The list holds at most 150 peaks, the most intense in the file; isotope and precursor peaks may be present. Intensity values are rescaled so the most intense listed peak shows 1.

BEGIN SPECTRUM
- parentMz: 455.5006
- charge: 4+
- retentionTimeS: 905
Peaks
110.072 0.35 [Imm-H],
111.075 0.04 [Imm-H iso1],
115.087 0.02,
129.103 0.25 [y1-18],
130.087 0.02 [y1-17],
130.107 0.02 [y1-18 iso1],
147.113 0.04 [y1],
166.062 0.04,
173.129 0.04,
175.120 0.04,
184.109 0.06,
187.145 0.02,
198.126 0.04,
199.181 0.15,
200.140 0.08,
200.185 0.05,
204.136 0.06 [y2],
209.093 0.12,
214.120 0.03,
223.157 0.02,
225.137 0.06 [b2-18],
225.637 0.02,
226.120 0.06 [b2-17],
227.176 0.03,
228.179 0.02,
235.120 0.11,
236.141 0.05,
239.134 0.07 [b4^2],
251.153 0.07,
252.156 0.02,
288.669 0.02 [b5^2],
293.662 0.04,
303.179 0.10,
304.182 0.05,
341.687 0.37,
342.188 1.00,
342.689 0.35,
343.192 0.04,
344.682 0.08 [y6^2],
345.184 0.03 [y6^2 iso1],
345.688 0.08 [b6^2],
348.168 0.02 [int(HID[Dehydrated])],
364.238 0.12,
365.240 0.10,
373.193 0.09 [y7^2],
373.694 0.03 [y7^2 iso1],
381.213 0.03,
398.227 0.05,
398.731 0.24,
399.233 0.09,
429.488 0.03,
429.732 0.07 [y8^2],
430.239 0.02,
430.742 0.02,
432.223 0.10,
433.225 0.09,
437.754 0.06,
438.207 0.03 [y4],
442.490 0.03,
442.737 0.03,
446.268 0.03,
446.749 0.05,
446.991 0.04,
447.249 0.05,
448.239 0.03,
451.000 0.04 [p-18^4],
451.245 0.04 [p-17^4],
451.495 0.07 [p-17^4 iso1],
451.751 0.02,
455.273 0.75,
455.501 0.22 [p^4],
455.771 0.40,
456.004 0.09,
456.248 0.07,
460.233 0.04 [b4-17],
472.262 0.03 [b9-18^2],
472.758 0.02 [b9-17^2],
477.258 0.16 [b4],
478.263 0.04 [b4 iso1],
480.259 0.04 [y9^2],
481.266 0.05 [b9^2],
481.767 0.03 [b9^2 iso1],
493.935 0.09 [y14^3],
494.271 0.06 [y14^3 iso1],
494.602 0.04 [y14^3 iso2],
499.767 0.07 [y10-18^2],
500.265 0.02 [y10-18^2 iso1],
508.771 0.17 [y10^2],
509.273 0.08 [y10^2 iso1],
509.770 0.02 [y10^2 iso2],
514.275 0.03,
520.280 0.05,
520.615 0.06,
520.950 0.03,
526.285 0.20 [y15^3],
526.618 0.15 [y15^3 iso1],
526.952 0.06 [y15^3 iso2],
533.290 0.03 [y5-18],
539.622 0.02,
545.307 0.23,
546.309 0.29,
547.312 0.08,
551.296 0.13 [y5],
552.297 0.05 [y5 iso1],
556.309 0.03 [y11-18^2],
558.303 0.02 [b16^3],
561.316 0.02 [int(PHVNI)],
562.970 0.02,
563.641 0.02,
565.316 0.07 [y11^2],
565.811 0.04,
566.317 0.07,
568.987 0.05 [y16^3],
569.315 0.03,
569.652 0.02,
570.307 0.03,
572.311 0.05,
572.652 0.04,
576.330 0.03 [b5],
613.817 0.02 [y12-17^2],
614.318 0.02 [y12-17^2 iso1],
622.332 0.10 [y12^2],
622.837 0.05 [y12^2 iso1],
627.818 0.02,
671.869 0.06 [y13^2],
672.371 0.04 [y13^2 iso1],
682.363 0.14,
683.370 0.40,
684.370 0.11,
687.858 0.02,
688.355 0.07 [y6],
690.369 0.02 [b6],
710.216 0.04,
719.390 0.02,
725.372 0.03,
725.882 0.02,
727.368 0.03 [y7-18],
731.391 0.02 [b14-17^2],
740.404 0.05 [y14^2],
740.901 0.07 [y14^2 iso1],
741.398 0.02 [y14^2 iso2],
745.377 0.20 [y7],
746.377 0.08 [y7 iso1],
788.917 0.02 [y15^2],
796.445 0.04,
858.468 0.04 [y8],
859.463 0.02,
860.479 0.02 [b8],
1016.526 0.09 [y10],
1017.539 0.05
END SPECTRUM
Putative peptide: NKPHVNIGTIGHID[Dehydrated]HGK
Estimated confidence: probable, 85%
Modifications: dehydration on D14
Molecular formula: C80H127N27O22
Precursor mass error: +4.6 ppm
Explained intensity: 38%
Source protein: Elongation factor Tu (tuf, A0A4P6HN18)
Residues: 9-25

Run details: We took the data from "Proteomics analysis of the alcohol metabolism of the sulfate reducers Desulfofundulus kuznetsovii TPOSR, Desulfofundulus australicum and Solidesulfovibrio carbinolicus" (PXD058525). Recorded for this sample: material: cells; genotype: wild type; treatment: electron donor: methanol; dose: 20 mM; medium: sulfate basal medium with cobalt and vitamin B12; time: mid-exponential phase. The proteins were cleaved with trypsin. The instrument in this experiment was Orbitrap Exploris 480; ions were fragmented by HCD.